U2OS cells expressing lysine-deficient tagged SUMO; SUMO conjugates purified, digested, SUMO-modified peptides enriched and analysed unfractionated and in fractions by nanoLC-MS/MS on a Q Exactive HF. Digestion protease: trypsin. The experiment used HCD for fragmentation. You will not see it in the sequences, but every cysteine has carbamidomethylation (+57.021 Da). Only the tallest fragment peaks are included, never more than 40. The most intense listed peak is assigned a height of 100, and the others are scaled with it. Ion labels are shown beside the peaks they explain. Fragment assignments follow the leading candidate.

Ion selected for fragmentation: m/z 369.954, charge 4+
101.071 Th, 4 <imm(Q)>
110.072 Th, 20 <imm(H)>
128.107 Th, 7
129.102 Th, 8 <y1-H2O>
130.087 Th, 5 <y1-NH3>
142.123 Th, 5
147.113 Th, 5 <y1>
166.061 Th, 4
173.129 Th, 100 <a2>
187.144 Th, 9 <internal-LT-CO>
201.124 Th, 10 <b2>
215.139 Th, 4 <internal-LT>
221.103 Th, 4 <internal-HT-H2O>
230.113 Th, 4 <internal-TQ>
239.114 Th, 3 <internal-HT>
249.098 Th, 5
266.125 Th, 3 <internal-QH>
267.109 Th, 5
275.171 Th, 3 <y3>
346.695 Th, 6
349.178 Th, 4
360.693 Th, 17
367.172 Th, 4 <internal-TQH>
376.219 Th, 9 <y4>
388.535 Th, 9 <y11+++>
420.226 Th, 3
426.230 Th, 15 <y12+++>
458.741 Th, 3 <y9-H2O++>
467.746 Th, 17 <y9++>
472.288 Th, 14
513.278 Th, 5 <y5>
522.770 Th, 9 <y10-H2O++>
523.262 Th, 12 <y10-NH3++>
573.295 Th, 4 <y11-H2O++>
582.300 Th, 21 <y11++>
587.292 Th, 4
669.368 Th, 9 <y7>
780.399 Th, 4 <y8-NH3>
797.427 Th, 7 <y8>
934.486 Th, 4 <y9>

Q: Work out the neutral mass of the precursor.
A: With 1.00728 as the proton mass, (m/z − 1.00728) × 4 = 1475.787 Da.

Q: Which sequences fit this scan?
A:
  SILTQHQGVHTGAK [99%]

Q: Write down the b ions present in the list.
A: b2.

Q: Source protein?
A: Zinc finger and SCAN domain-containing protein 12 (ZSCAN12, O43309), residues 399 to 412.

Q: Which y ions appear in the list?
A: y1, y3, y4, y5, y7, y8, y9, y11 and y12.